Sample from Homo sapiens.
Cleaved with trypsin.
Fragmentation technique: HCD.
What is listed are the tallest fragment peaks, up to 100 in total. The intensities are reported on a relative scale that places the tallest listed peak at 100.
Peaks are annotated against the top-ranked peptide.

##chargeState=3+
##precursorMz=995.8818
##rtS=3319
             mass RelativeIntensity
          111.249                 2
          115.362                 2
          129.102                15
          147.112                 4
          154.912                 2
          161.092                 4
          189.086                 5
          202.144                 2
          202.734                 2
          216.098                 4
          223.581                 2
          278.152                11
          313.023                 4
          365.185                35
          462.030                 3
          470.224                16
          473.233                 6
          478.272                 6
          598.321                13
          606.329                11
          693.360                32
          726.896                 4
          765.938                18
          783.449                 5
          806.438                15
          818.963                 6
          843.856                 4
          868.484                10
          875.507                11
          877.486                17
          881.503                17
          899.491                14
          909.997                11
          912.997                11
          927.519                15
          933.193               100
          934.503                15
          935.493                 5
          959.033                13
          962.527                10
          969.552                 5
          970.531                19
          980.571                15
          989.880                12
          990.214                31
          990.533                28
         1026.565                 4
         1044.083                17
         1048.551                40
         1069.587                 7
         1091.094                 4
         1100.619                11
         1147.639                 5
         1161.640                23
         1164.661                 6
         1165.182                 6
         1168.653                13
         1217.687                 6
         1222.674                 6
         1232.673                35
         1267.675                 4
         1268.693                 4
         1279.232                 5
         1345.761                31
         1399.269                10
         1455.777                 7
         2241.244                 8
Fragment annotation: y1 at 147.112, y2 at 278.152, y3 at 365.185, y4 at 478.272, y5 at 606.329, y6 at 693.360, y7 at 806.438, y8 at 934.503, y9 at 1048.551, y10 at 1161.640, y11 at 1232.673, y12 at 1345.761, y14 2+ at 765.938, y18 2+ at 959.033, y20 2+ at 1044.083, y21 2+ at 1100.619, y22 2+ at 1164.661, y27 2+ at 1399.269, y27 3+ at 933.193, b2 at 189.086, b9 at 899.491, b10 at 970.531, b11 at 1069.587, b12 at 1168.653, b15 at 1455.777, b18 2+ at 877.486, b19 2+ at 912.997, b20 2+ at 969.552, b21 2+ at 1026.565, y1-H2O at 129.102, b18-H2O 2+ at 868.484, a2 at 161.092, prec-H2O 3+ at 989.880, prec-NH3 3+ at 990.214, SQ internal at 216.098, PGSLD internal at 470.224, PGSLDK internal at 598.321
Putative IDs:
- TSPGSLDKIAVVTADGKLALNQISQISMK | 99%
PTMs: none; Formula: C129H225N35O43S; Species: Homo sapiens; Measured neutral mass: 2984.624 Da